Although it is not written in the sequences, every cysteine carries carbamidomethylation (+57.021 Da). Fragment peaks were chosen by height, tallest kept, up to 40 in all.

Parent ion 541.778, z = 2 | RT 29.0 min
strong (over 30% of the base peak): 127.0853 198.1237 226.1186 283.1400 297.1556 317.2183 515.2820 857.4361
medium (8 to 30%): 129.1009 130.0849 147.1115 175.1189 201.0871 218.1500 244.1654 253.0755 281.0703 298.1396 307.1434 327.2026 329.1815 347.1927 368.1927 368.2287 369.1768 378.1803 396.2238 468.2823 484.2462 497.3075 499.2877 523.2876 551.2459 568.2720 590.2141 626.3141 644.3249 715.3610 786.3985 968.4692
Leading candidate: PQAAAEPAEAK
Probability correct: 99%
PTMs: none | Calculated monoisotopic mass: 1081.5404 Da | Explained intensity: 62% | Bond coverage: 8 of 10 | From protein: Brain acid soluble protein 1 (BASP1, P80723) | Order taken from the database: P1-Q2, P7-A8
Peaks accounted for: y1-H2O 129.1009 | y1-NH3 130.0849 | y1 147.1115 | a2 198.1237 | internal-AE 201.0871 | y2 218.1500 | b2 226.1186 | b3 297.1556 | internal-AEP 298.1396 | y3-H2O 329.1815 | y3 347.1927 | b4 368.1927 | internal-AAEP 369.1768 | y10-H2O++ 484.2462 | y5 515.2820 | b6-NH3 551.2459 | b6 568.2720 | y6-H2O 626.3141 | y6 644.3249 | y7 715.3610 | y8 786.3985 | y9 857.4361 | y10-NH3 968.4692

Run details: The sample was prepared from Homo sapiens. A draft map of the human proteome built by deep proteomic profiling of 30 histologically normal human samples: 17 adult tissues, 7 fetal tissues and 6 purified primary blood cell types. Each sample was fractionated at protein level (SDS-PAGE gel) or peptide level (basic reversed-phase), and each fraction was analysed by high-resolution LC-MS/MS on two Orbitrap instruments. Sample conditions: clinical group: histologically normal; time: fetal; material: brain; extract: basic reversed-phase peptide fractionation; method: basic reversed-phase fractionation, LTQ Orbitrap Elite; fraction: 21. For these spectra the fragmentation method was HCD.